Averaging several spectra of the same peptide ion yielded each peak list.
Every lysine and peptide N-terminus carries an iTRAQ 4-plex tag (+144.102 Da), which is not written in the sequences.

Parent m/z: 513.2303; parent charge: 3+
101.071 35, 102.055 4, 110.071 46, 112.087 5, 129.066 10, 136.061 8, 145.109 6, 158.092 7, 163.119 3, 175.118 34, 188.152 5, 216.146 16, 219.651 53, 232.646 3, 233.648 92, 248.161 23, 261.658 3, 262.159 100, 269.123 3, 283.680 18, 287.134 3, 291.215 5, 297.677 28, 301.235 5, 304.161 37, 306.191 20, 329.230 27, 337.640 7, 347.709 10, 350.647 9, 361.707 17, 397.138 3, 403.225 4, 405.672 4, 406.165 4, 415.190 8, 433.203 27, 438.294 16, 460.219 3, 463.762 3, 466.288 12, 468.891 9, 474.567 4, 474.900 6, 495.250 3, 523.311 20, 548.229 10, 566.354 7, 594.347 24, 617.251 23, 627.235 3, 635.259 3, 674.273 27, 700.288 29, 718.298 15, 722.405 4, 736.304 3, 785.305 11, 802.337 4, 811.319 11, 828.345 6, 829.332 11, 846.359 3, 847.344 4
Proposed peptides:
- ALHGAQTS[+79.9663]DEER (0.50)
- ALHGAQT[+79.9663]SDEER (0.50)
Too few site-determining ions to place the modification firmly.
Organism: Mus musculus
Annotation (first sequence):
175.12,y1 +R
304.16,y2 +E
433.20,y3 +E
548.23,y4 +D
216.15,b1 +A
329.23,b2 +L
466.29,b3 +H
233.65,b3++
523.31,b4 +G
262.16,b4++
594.35,b5 +A
297.68,b5++
722.41,b6 +Q
361.71,b6++
158.09,y1-NH3
287.13,y2-NH3
415.19,y3-H2O
617.25,y5-H3PO4
718.30,y6-H3PO4
846.36,y7-H3PO4
403.23,b7-H2O++
188.15,a1
301.24,a2
438.29,a3
566.35,a5
129.07,internal GA
101.07,Q immonium
102.06,E immonium
110.07,H immonium
112.09,R-NH3 immonium
145.11,whole tag

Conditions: Species sampled: Mus musculus. Fragmentation = HCD.